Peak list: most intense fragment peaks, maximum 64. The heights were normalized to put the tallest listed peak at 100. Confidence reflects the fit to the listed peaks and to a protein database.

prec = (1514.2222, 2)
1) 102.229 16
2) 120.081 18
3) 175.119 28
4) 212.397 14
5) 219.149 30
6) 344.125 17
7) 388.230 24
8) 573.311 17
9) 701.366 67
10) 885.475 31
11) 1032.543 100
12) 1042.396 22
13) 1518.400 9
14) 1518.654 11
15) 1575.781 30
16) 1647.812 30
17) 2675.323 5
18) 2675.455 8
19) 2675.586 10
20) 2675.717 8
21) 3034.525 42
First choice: FVAETMLSEMQNAGSGNIDFAIQNAGGVR
Assignment confidence: 90%
Modifications: none | Theoretical neutral mass: 3026.4226 Da | Matched intensity: 64% | Cleavages seen: 7 of 28 | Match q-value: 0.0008 | Observed mass: 3026.430 Da | Residues the ladder does not order: F1-A13, G14-D19, A21-I22, N24-A25, G26-V28
What each peak is: y10 1032.543, y7 701.366, y9 885.475, y16 1575.781, a2 219.149, y1 175.119, y4 388.230, F immonium 120.081, y6 573.311

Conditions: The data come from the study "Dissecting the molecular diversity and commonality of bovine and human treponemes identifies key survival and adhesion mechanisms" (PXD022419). The peptides come from proteins digested with trypsin. Mass spectrometer used: Q Exactive.